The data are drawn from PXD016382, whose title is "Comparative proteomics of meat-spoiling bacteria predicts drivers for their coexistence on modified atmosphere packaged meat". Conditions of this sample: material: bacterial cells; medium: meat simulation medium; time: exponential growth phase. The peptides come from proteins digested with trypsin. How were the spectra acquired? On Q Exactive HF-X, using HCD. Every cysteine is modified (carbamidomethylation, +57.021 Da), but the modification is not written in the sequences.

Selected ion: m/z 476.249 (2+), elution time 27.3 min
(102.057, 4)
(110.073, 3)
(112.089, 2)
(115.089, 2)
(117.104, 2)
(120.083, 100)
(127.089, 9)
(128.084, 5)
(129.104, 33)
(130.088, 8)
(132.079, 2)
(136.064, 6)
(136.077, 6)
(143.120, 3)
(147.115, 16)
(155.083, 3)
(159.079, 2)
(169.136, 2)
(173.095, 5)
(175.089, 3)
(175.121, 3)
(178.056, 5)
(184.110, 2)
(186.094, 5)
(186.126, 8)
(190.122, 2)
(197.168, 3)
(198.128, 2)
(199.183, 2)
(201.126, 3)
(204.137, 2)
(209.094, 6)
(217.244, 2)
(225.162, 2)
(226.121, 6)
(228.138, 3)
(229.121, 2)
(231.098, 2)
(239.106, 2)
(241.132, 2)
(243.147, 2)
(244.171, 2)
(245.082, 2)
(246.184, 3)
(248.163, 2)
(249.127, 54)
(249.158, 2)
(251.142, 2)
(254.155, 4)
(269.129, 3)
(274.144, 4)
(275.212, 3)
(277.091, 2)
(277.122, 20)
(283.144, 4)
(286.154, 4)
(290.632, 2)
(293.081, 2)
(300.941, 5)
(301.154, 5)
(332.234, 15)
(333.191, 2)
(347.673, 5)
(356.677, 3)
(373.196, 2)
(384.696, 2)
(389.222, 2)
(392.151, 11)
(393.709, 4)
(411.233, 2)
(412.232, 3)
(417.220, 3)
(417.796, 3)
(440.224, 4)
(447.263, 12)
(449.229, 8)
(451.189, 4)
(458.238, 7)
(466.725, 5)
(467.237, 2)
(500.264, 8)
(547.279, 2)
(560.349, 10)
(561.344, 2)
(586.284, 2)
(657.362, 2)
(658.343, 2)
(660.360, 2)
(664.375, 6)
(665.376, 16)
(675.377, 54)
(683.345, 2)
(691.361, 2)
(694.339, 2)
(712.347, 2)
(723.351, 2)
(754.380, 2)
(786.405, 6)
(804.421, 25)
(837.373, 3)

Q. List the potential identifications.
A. FEDIDGKK 99%

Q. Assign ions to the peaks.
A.
* 147.115 = y_1
* 275.212 = y_2
* 332.234 = y_3
* 447.263 = y_4
* 560.349 = y_5
* 675.377 = y_6
* 804.421 = y_7
* 277.122 = b_2
* 392.151 = b_3
* 129.104 = y_1-H2O
* 130.088 = y_1-NH3
* 657.362 = y_6-H2O
* 786.405 = y_7-H2O
* 393.709 = y_7-H2O²⁺
* 249.127 = a_2
* 186.126 = int. GK
* 201.126 = int. DI-CO
* 229.121 = int. DI
* 245.082 = int. ED
* 301.154 = int. DGK
* 102.057 = immonium E
* 120.083 = immonium F